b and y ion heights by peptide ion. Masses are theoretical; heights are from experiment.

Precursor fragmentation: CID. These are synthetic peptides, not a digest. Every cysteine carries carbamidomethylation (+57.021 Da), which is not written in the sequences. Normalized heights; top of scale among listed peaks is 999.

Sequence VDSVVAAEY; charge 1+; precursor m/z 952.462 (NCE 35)
302.135: 20 b3 / 311.124: 20 y2 / 401.203: 60 b4
453.198: 30 y4 / 500.271: 90 b5 / 552.266: 100 y5
571.309: 150 b6 / 642.346: 330 b7 / 651.335: 20 y6
738.367: 20 y7 / 771.388: 999 b8

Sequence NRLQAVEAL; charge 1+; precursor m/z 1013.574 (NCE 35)
384.235: 30 b3 / 512.294: 70 b4 / 583.331: 40 b5
630.346: 20 y6 / 682.399: 110 b6 / 743.430: 10 y7
811.442: 999 b7 / 882.479: 280 b8 / 899.531: 70 y8

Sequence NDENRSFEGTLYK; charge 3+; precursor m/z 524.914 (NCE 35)
212.134: 40 y3^2+ / 230.077: 130 b2 / 310.176: 60 y2
315.136: 30 b5^2+ / 355.690: 30 y6^2+ / 358.652: 50 b6^2+
359.120: 70 b3 / 423.260: 130 y3 / 429.224: 20 y7^2+
432.186: 140 b7^2+ / 472.740: 20 y8^2+ / 473.163: 30 b4
496.707: 260 b8^2+ / 550.790: 50 y9^2+ / 581.329: 250 y5
607.812: 230 y10^2+ / 632.284: 20 b11^2+ / 672.333: 999 y11^2+
710.372: 260 y6 / 713.815: 20 b12^2+ / 716.296: 30 b6
729.847: 300 y12^2+ / 857.440: 50 y7 / 863.364: 40 b7
944.472: 10 y8

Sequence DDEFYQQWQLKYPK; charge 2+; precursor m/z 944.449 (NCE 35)
360.104: 150 b3 / 407.229: 549 y3 / 507.172: 160 b4
535.324: 220 y4 / 609.835: 50 y9^2+ / 648.408: 270 y5
670.235: 140 b5 / 691.367: 330 y10^2+ / 764.901: 629 y11^2+
776.466: 280 y6 / 798.294: 90 b6 / 822.870: 20 b12^2+
829.422: 759 y12^2+ / 871.396: 20 b13^2+ / 886.936: 999 y13^2+
926.353: 250 b7 / 962.546: 509 y7 / 1090.604: 519 y8
1112.432: 240 b8 / 1218.663: 539 y9 / 1240.491: 130 b9
1353.575: 360 b10 / 1381.726: 350 y10 / 1481.670: 70 b11
1528.795: 50 y11 / 1644.733: 679 b12

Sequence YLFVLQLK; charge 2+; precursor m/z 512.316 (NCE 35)
260.197: 10 y2 / 277.155: 290 b2 / 374.242: 30 y6^2+
388.255: 40 y3 / 424.223: 100 b3 / 501.340: 140 y4
523.292: 30 b4 / 600.408: 160 y5 / 636.376: 30 b5
747.476: 999 y6 / 764.434: 20 b6 / 860.560: 20 y7
877.518: 20 b7

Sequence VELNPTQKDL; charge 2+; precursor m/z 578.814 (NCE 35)
229.118: 351 b2 / 247.129: 44 y2 / 342.202: 121 b3
351.195: 33 y6^2+ / 375.224: 132 y3 / 408.217: 22 y7^2+
456.245: 296 b4 / 464.759: 198 y8^2+ / 503.282: 88 y4
513.267: 999 b9^2+ / 529.280: 110 y9^2+ / 553.298: 33 b5
604.330: 22 y5 / 654.346: 33 b6 / 701.383: 516 y6
782.404: 77 b7 / 815.426: 351 y7 / 910.499: 99 b8
928.510: 296 y8 / 1025.526: 88 b9 / 1057.552: 22 y9

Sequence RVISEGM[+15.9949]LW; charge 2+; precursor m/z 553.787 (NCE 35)
205.097: 380 y1 / 256.177: 20 b2 / 293.171: 10 b5^2+
318.181: 260 y2 / 369.261: 440 b3 / 395.200: 70 b7^2+
451.742: 160 b8^2+ / 456.293: 70 b4 / 465.217: 30 y3
522.238: 170 y4 / 585.336: 140 b5 / 642.357: 20 b6
651.281: 40 y5 / 738.313: 360 y6 / 789.392: 380 b7
851.397: 30 y7 / 902.476: 999 b8

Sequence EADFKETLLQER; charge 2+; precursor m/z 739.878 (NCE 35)
304.162: 60 y2 / 316.114: 50 b3 / 432.220: 170 y3
444.743: 30 y7^2+ / 463.182: 40 b4 / 508.790: 120 y8^2+
545.304: 300 y4 / 582.325: 679 y9^2+ / 591.277: 40 b5
639.838: 250 y10^2+ / 658.388: 220 y5 / 675.357: 250 y11^2+
720.320: 90 b6 / 759.436: 549 y6 / 821.368: 40 b7
888.479: 999 y7 / 934.452: 60 b8 / 1016.573: 350 y8
1047.536: 60 b9 / 1163.642: 100 y9 / 1175.594: 40 b10
1278.669: 40 y10 / 1304.637: 40 b11

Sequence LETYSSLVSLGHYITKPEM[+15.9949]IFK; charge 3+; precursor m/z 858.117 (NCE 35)
243.134: 10 b2 / 294.181: 10 y2 / 342.175: 10 y5^2+
344.182: 30 b3 / 454.749: 20 y7^2+ / 505.273: 10 y8^2+
507.245: 20 b4 / 554.301: 20 y4 / 561.815: 30 y9^2+
594.277: 20 b5 / 643.347: 40 y10^2+ / 644.333: 20 b12^2+
681.309: 30 b6 / 683.343: 40 y5 / 711.876: 90 y11^2+
725.864: 30 b13^2+ / 740.387: 220 y12^2+ / 780.396: 120 y6
782.406: 60 b14^2+ / 794.393: 120 b7 / 796.929: 140 y13^2+
832.930: 50 b15^2+ / 840.445: 629 y14^2+ / 889.979: 340 y15^2+
893.461: 30 b8 / 896.978: 20 b16^2+ / 908.491: 40 y7
945.504: 30 b17^2+ / 946.521: 210 y16^2+ / 980.494: 40 b9
990.037: 320 y17^2+ / 1009.539: 60 y8 / 1033.553: 539 y18^2+
1083.543: 40 b19^2+ / 1093.578: 30 b10 / 1115.085: 380 y19^2+
1122.623: 30 y9 / 1140.085: 30 b20^2+ / 1150.599: 20 b11
1165.609: 999 y20^2+ / 1213.619: 50 b21^2+ / 1230.130: 80 y21^2+
1285.686: 10 y10 / 1287.658: 20 b12 / 1422.745: 20 y11
1450.721: 10 b13 / 1563.805: 20 b14